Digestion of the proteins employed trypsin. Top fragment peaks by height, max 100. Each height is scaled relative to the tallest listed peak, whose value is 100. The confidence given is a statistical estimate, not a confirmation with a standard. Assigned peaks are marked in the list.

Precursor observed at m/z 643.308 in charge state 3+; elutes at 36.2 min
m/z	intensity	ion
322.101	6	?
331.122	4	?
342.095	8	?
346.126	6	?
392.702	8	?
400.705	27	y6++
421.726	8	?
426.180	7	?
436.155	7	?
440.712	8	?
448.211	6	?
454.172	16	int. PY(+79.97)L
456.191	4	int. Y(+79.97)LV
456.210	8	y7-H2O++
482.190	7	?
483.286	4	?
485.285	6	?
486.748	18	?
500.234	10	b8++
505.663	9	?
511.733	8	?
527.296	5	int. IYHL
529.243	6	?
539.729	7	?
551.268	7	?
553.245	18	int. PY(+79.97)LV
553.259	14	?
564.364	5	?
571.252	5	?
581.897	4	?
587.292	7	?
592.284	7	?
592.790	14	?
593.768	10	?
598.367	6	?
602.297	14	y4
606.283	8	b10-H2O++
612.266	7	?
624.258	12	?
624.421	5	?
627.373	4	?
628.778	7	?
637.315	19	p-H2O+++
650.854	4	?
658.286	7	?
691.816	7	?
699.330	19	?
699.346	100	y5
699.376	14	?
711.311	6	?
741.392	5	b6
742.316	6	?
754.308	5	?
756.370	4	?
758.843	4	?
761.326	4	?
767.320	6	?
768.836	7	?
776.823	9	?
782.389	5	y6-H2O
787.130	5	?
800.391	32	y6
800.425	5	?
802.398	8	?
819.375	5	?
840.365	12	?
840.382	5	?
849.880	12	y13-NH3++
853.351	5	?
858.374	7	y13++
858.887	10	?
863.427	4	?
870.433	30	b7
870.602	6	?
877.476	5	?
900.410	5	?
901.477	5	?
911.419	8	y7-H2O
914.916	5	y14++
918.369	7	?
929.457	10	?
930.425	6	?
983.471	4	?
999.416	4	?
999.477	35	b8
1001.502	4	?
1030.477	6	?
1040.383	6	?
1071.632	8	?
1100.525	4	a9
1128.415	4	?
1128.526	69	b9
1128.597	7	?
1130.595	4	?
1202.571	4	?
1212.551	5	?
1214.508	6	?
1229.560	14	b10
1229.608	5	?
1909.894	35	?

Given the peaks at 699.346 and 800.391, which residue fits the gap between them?
gap=101.045; residue=threonine (T); residue mass=101.048

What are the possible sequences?
VIYHLDEEETPY(+79.97)LVK 99%

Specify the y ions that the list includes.
y4, y5, y6, y13 and y14.

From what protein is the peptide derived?
Segment polarity protein dishevelled homolog DVL-2 (DVL2, O14641), residues 16 to 30.

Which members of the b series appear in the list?
b6, b7, b8, b9 and b10.

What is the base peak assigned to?
Assignment for m/z 699.346: y5, i.e. the last 5 residues (PYLVK), charge 1+.